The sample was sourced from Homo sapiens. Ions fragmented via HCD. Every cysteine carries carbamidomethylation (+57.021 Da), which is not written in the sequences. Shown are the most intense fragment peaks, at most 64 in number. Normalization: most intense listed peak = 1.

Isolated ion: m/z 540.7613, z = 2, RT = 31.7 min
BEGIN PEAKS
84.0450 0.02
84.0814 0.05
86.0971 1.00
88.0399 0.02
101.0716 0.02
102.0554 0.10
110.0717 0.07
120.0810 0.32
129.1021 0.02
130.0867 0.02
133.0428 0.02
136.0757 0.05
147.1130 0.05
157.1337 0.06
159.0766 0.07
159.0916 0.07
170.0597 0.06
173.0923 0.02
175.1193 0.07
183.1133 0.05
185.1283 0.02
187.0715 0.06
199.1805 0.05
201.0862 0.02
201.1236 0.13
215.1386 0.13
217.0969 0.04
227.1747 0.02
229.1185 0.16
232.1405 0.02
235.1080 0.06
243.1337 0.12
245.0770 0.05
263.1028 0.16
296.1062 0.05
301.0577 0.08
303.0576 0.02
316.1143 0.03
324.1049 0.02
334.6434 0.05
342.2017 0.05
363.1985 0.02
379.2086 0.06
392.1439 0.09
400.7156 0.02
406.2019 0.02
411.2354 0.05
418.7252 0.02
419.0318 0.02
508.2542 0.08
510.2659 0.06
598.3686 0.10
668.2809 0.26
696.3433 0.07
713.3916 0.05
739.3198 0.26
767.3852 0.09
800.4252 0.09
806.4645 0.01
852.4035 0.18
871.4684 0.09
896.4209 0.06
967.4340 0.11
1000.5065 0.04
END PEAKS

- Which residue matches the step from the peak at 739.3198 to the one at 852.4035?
  It works out to 113.0837, which fits leucine or isoleucine (L/I) (residue mass 113.0841).

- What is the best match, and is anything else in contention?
  1. LDLACEFGR - 0.99

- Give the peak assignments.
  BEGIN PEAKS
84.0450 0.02 imm(E-H2O)
84.0814 0.05 unknown
86.0971 1.00 imm(L/I)
88.0399 0.02 imm(D)
101.0716 0.02 unknown
102.0554 0.10 imm(E)
110.0717 0.07 unknown
120.0810 0.32 imm(F)
129.1021 0.02 unknown
130.0867 0.02 unknown
133.0428 0.02 imm(C(cam))
136.0757 0.05 unknown
147.1130 0.05 unknown
157.1337 0.06 internal-LA-CO
159.0766 0.07 unknown
159.0916 0.07 unknown
170.0597 0.06 unknown
173.0923 0.02 unknown
175.1193 0.07 y1
183.1133 0.05 unknown
185.1283 0.02 internal-LA
187.0715 0.06 unknown
199.1805 0.05 unknown
201.0862 0.02 unknown
201.1236 0.13 a2
215.1386 0.13 unknown
217.0969 0.04 unknown
227.1747 0.02 unknown
229.1185 0.16 b2
232.1405 0.02 y2
235.1080 0.06 unknown
243.1337 0.12 unknown
245.0770 0.05 unknown
263.1028 0.16 unknown
296.1062 0.05 unknown
301.0577 0.08 unknown
303.0576 0.02 unknown
316.1143 0.03 unknown
324.1049 0.02 unknown
334.6434 0.05 y5(2+)
342.2017 0.05 b3
363.1985 0.02 unknown
379.2086 0.06 y3
392.1439 0.09 unknown
400.7156 0.02 unknown
406.2019 0.02 unknown
411.2354 0.05 unknown
418.7252 0.02 unknown
419.0318 0.02 unknown
508.2542 0.08 y4
510.2659 0.06 unknown
598.3686 0.10 unknown
668.2809 0.26 y5
696.3433 0.07 unknown
713.3916 0.05 unknown
739.3198 0.26 y6
767.3852 0.09 unknown
800.4252 0.09 unknown
806.4645 0.01 unknown
852.4035 0.18 y7
871.4684 0.09 unknown
896.4209 0.06 unknown
967.4340 0.11 y8
1000.5065 0.04 unknown
END PEAKS

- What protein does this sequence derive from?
  Caskin-1 (CASKIN1, Q8WXD9), residues 152 to 160 (other genes whose proteins hold it: 1).